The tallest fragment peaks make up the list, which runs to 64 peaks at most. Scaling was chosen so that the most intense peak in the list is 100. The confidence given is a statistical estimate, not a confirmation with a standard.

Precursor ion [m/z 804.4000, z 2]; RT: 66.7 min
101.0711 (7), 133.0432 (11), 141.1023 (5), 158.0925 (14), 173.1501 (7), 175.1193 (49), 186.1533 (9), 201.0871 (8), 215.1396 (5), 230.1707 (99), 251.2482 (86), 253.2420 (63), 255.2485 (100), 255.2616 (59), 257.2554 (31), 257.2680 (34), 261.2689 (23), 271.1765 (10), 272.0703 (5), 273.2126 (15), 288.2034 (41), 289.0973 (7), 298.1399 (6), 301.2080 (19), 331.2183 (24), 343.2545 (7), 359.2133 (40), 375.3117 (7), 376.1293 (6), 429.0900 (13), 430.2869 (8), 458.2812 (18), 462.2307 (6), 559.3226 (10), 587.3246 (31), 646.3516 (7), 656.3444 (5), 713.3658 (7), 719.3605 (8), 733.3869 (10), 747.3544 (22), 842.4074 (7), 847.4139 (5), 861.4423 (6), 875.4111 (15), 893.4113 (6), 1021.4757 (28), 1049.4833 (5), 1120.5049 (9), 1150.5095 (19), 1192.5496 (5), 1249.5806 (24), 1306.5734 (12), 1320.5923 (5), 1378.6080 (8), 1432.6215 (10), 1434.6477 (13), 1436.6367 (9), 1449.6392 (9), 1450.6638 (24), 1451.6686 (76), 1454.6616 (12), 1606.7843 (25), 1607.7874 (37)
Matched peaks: 175.1193 y(1), 288.2034 y(2), 559.3226 y(5), 646.3516 y(6), 733.3869 y(7), 861.4423 y(8), 1021.4757 y(9), 1150.5095 y(10), 1249.5806 y(11), 359.2133 b(1), 458.2812 b(2), 587.3246 b(3), 747.3544 b(4), 875.4111 b(5), 1049.4833 b(7), 1120.5049 b(8), 1320.5923 b(10), 158.0925 y(1)-NH3, 271.1765 y(2)-NH3, 331.2183 a(1), 430.2869 a(2), 719.3605 a(4), 847.4139 a(5), 1607.7874 p, 376.1293 int C[Carbamidomethyl]QS, 101.0711 immonium Q, 133.0432 immonium C(cam), 230.1707 tag ion
Assignment: [TMT6plex]-EVEC[Carbamidomethyl]QSSAAELR
P(correct): 99%
Runners-up: none close
PTMs: a TMT 6/10/11-plex tag on the N-terminus and carbamidomethylation on C4 | Theoretical neutral mass: 1606.7824 Da | Error: +1.9 ppm | Intensity explained: 43% | Bond coverage: 10 of 11 | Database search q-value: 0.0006

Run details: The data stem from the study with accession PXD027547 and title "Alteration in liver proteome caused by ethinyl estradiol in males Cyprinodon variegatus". Sampled organism(s): Cyprinodon variegatus. Conditions of this sample: run type: fraction series; material: liver; sex: male; TMT mix: 5 ethinyl estradiol 100 ng/L pools and 5 solvent control (DMSO) pools; time: 7 days exposure. Digested with trypsin. Which instrument? LTQ Orbitrap Elite.